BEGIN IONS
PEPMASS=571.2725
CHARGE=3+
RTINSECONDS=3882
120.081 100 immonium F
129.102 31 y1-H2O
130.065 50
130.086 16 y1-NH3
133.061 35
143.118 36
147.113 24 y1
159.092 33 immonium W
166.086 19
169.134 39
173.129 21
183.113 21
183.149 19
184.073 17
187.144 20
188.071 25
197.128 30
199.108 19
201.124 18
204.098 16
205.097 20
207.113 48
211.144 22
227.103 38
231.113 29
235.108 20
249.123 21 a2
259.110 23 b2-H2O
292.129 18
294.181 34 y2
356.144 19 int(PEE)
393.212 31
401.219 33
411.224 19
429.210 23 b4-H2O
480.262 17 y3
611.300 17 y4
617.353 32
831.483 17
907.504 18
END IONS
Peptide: EFGIADPEEIMWFK
Certainty: 0.90
Other contenders: none close
Modifications: none
Chemical formula: C81H114N16O23S
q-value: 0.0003

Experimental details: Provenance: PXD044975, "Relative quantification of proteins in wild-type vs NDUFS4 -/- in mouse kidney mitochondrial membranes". The sample derives from Mus musculus. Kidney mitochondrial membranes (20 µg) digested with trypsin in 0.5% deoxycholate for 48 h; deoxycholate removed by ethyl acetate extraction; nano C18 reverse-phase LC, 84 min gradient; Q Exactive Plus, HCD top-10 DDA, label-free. Sample details: material: kidney mitochondrial membranes; genotype: wild type; health: healthy; time: age 4-5 weeks. Proteolytic enzyme: trypsin. Fragmentation by HCD.